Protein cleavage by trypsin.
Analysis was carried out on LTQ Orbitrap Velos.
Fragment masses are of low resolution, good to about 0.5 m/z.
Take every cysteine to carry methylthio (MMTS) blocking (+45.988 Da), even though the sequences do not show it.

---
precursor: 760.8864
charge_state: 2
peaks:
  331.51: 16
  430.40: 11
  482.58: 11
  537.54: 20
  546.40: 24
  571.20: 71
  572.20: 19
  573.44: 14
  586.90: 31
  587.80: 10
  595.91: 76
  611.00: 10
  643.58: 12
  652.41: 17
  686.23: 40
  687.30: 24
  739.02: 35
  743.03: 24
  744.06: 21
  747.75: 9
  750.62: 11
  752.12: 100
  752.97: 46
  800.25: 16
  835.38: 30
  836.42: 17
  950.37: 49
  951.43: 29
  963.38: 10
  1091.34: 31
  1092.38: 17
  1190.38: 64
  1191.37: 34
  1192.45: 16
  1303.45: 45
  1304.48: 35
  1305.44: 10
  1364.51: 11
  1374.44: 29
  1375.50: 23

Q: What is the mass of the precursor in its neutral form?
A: 1519.758 Da, where the mass equals 2 times (m/z − 1.00728).

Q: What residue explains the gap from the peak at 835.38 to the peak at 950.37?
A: The gap amounts to 114.99; the matching residue is aspartate (D) at residue mass 115.03.

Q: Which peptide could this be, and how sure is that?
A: RTPTDDNYQVIAK
Assignment confidence: 99%

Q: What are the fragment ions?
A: 835.38 y7 | 950.37 y8 | 1364.51 y12 | 571.20 b5 | 686.23 b6 | 800.25 b7 | 963.38 b8 | 1091.34 b9 | 546.40 b9^2 | 1190.38 b10 | 595.91 b10^2 | 1303.45 b11 | 652.41 b11^2 | 1374.44 b12 | 752.12 p-H2O^2 | 572.20 b5 13C | 836.42 y7 13C | 951.43 y8 13C | 1092.38 b9 13C | 1191.37 b10 13C | 1304.48 b11 13C | 1375.50 b12 13C

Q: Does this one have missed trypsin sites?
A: 1 in total, after R1.

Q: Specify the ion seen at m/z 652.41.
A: For m/z 652.41, the assignment is b11^2: the first 11 residues (RTPTDDNYQVI), charge 2+.

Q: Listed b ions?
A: b5, b6, b7, b8, b9, b10, b11 and b12.